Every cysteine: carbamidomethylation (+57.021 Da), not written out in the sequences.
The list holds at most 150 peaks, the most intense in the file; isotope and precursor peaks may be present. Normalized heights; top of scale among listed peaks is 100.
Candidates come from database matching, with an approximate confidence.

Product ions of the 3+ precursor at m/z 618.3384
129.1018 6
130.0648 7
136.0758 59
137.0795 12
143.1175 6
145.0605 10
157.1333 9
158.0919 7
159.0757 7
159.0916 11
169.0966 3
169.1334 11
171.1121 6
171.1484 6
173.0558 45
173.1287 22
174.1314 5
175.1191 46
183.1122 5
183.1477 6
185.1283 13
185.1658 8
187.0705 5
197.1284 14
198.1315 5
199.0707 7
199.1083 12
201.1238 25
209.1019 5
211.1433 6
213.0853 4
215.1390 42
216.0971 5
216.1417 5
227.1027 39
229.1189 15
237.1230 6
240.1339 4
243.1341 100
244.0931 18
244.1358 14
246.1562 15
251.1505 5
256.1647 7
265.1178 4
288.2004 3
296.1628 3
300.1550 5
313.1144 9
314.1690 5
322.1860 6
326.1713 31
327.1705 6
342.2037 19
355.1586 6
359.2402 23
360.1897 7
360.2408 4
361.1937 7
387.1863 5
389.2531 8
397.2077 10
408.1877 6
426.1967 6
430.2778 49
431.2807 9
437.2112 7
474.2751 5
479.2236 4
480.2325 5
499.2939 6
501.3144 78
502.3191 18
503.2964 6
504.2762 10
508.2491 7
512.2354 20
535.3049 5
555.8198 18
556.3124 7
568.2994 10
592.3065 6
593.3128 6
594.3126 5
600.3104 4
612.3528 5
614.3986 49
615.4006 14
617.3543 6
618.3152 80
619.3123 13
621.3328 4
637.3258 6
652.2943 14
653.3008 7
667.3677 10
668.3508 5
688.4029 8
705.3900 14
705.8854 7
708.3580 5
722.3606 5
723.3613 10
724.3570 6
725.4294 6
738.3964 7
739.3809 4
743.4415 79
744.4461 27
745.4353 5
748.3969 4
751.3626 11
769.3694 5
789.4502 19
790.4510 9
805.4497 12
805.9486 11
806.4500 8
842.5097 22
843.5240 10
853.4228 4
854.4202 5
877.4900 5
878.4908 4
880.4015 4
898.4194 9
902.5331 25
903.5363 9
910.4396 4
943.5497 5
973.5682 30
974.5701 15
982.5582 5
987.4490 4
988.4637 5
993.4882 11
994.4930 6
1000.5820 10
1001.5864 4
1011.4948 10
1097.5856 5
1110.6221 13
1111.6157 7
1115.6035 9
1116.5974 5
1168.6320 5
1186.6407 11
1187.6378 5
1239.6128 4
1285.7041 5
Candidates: {"LEVPEVADGTVELAAIAR": "99%"}
Modified residues: none
Theoretical neutral mass: 1851.9942 Da
Share of listed intensity explained: 59%
Cleavages seen: 15 of 17
Source protein: Transcription termination/antitermination protein NusA (nusA, Q0RDS2)
Protein positions: 190-207
Species: Frankia alni
Measured neutral mass: 1851.993 Da
Assignments:
| m/z | ion |
|---|---|
| 243.1341 | b2 |
| 743.4415 | y7 |
| 501.3144 | y5 |
| 614.3986 | y6 |
| 430.2778 | y4 |
| 175.1191 | y1 |
| 173.0558 | DG internal |
| 215.1390 | a2 |
| 227.1027 | PE internal |
| 326.1713 | EVP internal |
| 744.4461 | y7 13C |
| 201.1238 | TV internal |
| 359.2402 | y3 |
| 842.5097 | y8 |
| 173.1287 | TV-CO internal |
| 512.2354 | PEVAD internal |
| 342.2037 | b3 |
| 502.3191 | y5 13C |
| 244.0931 | ADG internal |
| 229.1189 | EV internal |
| 246.1562 | y2 |
| 197.1284 | VP internal |
| 615.4006 | y6 13C |
| 244.1358 | b2 13C |
| 185.1283 | LA internal |
| 199.1083 | PE-CO internal |
| 169.1334 | VP-CO internal |
| 1186.6407 | y12 |
| 993.4882 | b10-H2O |
| 1000.5820 | y10 |
| 667.3677 | b6 |
| 568.2994 | b5 |
| 397.2077 | PEVA internal |
| 1011.4948 | b10 |
| 145.0605 | DG-CO internal |
| 157.1333 | LA-CO internal |
| 431.2807 | y4 13C |
| 1115.6035 | y11 |
| 159.0757 | GT internal |
| 738.3964 | b7 |
| 158.0919 | y1-NH3 |
| 256.1647 | LAA internal |
| 143.1175 | VA-CO internal |
| 171.1121 | VA internal |
| 725.4294 | y7-H2O |
| 994.4930 | b10-H2O 13C |
| 943.5497 | y9 |
| 300.1550 | EVA internal |
| 183.1122 | TV-H2O internal |
| 174.1314 | TV-CO internal 13C |
| 1168.6320 | y12-H2O |
| 1116.5974 | y11 13C |
| 1097.5856 | y11-H2O |
| 387.1863 | GTVE internal |
| 1187.6378 | y12 13C |
| 198.1315 | VP internal 13C |
| 187.0705 | AD internal |
| 1285.7041 | y13 |
| 216.1417 | a2 13C |
| 314.1690 | ELA internal |
| 1239.6128 | b12 |
| 853.4228 | b8 |
| 1001.5864 | y10 13C |
| 360.2408 | y3 13C |
| 296.1628 | ELA-H2O internal |

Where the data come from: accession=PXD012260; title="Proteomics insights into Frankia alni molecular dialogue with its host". Sampled organism(s): Frankia alni ACN14a. Protein digestion was performed with trypsin. Acquisition was done on Q Exactive.